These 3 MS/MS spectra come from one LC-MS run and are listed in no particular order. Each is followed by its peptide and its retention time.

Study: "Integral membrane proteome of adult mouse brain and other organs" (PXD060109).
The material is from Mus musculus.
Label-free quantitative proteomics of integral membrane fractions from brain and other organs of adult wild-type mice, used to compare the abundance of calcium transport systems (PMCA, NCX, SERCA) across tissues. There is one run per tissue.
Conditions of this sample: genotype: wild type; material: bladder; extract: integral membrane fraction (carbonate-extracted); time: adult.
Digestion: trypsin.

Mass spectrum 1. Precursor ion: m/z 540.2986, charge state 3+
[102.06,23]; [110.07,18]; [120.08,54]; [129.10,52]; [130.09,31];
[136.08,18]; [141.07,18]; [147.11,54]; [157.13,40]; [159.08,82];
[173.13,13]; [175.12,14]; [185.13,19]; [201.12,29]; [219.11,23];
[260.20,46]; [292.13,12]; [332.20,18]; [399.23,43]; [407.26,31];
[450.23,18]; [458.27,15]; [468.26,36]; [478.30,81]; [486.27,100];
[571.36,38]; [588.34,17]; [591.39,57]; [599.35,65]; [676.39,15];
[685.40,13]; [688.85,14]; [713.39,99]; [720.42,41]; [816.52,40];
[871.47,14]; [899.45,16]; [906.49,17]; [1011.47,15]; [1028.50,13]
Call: RIESLNE(cam)EIAFLK
ID confidence: 90%
Peak labels: 102.06 (immonium E); 120.08 (immonium F); 129.10 (y1-H2O); 130.09 (y1-NH3); 147.11 (y1); 157.13 (int(IA-CO)); 173.13 (int(SL-CO)); 185.13 (int(IA)); 201.12 (int(SL)); 219.11 (int(AF)); 260.20 (y2); 332.20 (int(IAF)); 399.23 (b3); 407.26 (y3); 450.23 (b7++); 458.27 (a4); 468.26 (b4-H2O); 478.30 (y4); 486.27 (b4); 591.39 (y5); 599.35 (b5); 685.40 (a6); 713.39 (b6); 720.42 (y6); 899.45 (b7); 906.49 (y7); 1011.47 (b8-NH3); 1028.50 (b8)
tR = 104.0 min

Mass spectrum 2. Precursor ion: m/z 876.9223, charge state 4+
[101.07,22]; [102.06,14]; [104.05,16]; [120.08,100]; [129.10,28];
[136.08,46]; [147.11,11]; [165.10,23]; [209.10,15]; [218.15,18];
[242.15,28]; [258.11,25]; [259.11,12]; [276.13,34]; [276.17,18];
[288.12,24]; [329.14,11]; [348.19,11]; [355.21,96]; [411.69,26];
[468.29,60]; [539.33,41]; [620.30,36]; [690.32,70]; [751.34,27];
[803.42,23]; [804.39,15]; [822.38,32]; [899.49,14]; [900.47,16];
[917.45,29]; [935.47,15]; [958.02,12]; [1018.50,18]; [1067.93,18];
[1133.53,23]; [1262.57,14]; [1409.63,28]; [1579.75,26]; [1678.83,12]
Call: FQSSAVMALQEASEAYLVGLFEDTNLC(triox)AIHAK
ID confidence: 90%
Peak labels: 101.07 (immonium Q); 102.06 (immonium E); 104.05 (immonium M); 120.08 (immonium F); 129.10 (y1-H2O); 136.08 (immonium Y); 147.11 (y1); 209.10 (int(HA)); 218.15 (y2); 242.15 (int(LQ)); 258.11 (int(QE)); 259.11 (b2-NH3); 276.13 (b2); 288.12 (int(EAS)); 329.14 (int(QEA)); 348.19 (int(AYL)); 355.21 (y3); 468.29 (y4); 539.33 (y5); 620.30 (b6); 690.32 (y6); 751.34 (b7); 822.38 (b8); 917.45 (y8); 935.47 (b9); 1018.50 (y9); 1133.53 (y10); 1262.57 (y11); 1409.63 (y12); 1579.75 (y14); 1678.83 (y15)
tR = 146.4 min

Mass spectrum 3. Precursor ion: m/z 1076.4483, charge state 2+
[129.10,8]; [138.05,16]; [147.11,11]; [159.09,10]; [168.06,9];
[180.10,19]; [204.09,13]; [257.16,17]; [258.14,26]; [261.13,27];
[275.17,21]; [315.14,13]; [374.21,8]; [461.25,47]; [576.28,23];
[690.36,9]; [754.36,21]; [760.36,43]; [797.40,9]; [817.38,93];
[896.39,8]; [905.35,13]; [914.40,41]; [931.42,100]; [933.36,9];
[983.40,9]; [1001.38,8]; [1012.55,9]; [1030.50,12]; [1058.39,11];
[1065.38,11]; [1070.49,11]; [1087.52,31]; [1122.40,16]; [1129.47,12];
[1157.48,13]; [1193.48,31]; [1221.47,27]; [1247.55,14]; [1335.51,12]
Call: LM(ox)LQDHC(triox)C(cam)GVNGPSDWQK
ID confidence: 90%
Peak labels: 129.10 (y1-H2O); 147.11 (y1); 159.09 (immonium W); 257.16 (y2-H2O); 258.14 (y2-NH3); 261.13 (b2); 275.17 (y2); 315.14 (int(WQ)); 374.21 (b3); 461.25 (y3); 576.28 (y4); 690.36 (b6-CH4SO); 754.36 (b6); 760.36 (y6); 817.38 (y7); 905.35 (b7); 914.40 (y8-NH3); 931.42 (y8); 1001.38 (b8-CH4SO); 1030.50 (y9); 1065.38 (b8); 1070.49 (y10-NH3); 1087.52 (y10); 1122.40 (b9); 1157.48 (b10-CH4SO); 1193.48 (a10); 1221.47 (b10); 1247.55 (y11); 1335.51 (b11)
tR = 77.4 min